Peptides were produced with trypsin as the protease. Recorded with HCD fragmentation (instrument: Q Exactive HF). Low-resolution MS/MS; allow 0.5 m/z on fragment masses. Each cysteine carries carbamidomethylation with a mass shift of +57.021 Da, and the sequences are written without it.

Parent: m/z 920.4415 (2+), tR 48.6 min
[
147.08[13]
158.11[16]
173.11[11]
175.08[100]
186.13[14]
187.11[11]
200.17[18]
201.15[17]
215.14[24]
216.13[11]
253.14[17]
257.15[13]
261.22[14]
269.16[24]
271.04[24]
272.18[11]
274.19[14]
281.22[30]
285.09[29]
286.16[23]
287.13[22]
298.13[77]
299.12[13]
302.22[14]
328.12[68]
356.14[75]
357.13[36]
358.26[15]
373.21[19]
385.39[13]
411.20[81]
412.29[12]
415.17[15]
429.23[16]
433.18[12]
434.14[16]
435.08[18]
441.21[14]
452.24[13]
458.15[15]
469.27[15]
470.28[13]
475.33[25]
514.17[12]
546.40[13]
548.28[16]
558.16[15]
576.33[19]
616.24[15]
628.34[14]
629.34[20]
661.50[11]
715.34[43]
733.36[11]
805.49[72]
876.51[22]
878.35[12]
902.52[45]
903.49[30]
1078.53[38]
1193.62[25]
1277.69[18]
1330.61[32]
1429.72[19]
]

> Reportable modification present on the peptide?
No modifications to list.

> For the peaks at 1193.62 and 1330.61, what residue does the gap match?
The observed gap, 136.99, agrees with the residue mass of histidine (H), 137.06.

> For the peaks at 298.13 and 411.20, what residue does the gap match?
The gap comes to 113.07. The residue that fits is leucine or isoleucine (L/I), residue mass 113.08.

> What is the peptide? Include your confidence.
{"CHLVHDFTDAVIQER": "99%"}

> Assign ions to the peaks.
158.11 [y1-NH3], 175.08 [y1], 298.13 [b2], 411.20 [b3], 412.29 [b3 iso1], 415.17 [y3-NH3], 629.34 [b5-H2O], 715.34 [y6], 1078.53 [y9], 1193.62 [y10], 1330.61 [y11], 1429.72 [y12]

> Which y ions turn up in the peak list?
y1, y6, y9, y10, y11 and y12.

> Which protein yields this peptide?
Cytochrome P450 4F11 (CYP4F11, Q9HBI6), residues 260 to 274.

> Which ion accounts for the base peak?
m/z 175.08: y1, the last residue (R), charge 1+.

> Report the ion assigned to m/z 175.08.
Ion: y1. m/z: 175.08. Corresponds to the last residue (R), charge 1+.